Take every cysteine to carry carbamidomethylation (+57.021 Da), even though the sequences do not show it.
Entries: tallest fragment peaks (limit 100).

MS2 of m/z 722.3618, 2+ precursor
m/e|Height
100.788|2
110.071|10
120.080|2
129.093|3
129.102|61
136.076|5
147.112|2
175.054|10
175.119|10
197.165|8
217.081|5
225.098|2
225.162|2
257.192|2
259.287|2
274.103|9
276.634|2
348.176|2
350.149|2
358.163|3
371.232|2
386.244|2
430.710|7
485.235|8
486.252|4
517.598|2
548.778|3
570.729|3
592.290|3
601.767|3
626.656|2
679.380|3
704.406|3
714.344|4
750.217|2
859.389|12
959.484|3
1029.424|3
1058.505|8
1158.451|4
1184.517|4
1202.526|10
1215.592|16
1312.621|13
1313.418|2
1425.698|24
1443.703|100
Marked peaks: 348.176: y3 +SEL, 485.235: y4 +H, 859.389: y7 +MKD, 1202.526: y10 +EDV, 601.767: y10^2, 371.232: b3 +KIE, 486.252: b4 +D, 959.484: b8, 548.778: b9^2 +H, 592.290: b10^2 +S, 1312.621: b11 +E, 1184.517: y10-H2O, 225.162: b2-NH3, 1443.703: prec, 110.071: imm H
Best hit: KIEDVMKDHSEL
Chance of being right: 99%
PTMs: none
Precursor error: +1.1 ppm
Explained intensity: 45%
Organism: Nematostella vectensis
Stretches of unproven order: K1-I2, M6-D8

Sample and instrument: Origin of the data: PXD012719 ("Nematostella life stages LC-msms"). Sample from Nematostella vectensis. The peptides result from digestion with trypsin. Recorded on Q Exactive. The peak lists were processed by MaxQuant, which moves fragments of known charge to their 1+ m/z.